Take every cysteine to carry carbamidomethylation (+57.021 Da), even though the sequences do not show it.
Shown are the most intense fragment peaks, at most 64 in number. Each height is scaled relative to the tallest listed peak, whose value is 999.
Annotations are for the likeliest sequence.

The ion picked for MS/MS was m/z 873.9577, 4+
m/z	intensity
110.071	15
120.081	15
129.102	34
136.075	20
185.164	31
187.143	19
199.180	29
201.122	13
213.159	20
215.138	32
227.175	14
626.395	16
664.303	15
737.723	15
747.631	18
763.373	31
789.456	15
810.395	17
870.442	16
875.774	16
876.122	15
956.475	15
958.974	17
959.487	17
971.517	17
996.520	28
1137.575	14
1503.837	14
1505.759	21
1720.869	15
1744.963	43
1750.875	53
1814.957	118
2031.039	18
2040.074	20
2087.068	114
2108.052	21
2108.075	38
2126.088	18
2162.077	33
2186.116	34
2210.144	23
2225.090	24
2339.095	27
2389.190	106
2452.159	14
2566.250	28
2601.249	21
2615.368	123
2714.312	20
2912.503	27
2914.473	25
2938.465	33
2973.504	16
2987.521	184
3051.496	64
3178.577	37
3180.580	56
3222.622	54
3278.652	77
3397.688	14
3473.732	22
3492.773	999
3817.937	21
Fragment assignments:
626.395: y6
789.456: y7 +Y
810.395: y13++
2339.095: y19
2452.159: y20 +I
3278.652: y27
215.138: b2 +TL
956.475: b23+++
2938.465: b24 +A
3051.496: b25 +L
996.520: y9-NH3
187.143: a2
3492.773: p
110.071: H immonium
136.075: Y immonium
Sequences that fit:
* TLVKNCIVLIDSTPYRQWYESHYALPLGR (strong)
Modifications: only the fixed ones; Calculated mass: 3491.8024 Da; Cleavages seen: 8 of 28; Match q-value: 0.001

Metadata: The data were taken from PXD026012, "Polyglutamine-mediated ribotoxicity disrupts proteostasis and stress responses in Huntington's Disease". The study covers Homo sapiens and Mus musculus. Experimental condition: method: HCD, Orbitrap MS/MS peak list (MaxQuant). Enzyme: trypsin. Fragment peaks have been charge-reduced to 1+ wherever their charge could be determined.